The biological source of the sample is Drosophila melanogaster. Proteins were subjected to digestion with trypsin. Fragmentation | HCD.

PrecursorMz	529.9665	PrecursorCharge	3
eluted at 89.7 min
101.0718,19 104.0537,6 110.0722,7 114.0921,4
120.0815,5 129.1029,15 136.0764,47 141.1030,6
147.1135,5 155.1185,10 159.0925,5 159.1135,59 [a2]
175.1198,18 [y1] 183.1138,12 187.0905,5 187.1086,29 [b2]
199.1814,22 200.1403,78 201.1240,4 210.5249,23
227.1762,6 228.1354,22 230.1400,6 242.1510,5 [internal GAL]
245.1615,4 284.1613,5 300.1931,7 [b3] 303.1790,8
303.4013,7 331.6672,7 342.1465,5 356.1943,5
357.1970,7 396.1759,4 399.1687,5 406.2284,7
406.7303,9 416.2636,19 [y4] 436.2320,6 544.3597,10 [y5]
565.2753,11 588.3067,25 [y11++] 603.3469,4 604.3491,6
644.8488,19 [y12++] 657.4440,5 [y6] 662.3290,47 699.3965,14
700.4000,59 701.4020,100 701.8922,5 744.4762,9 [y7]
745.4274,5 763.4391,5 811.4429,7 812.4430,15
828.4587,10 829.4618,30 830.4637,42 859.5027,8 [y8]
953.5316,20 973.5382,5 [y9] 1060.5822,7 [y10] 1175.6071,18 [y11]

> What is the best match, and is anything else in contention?
SVIIDSNDSLKGALR
Estimated confidence: 99%

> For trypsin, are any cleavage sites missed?
1, on the C-terminal side of K11.

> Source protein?
Medium-chain acyl-CoA ligase ACSF2, mitochondrial (Acsf2, Q9VMR6), residues 190 to 204.

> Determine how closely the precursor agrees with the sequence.
Theory gives m/z 529.9615; the error is then +9.4 ppm.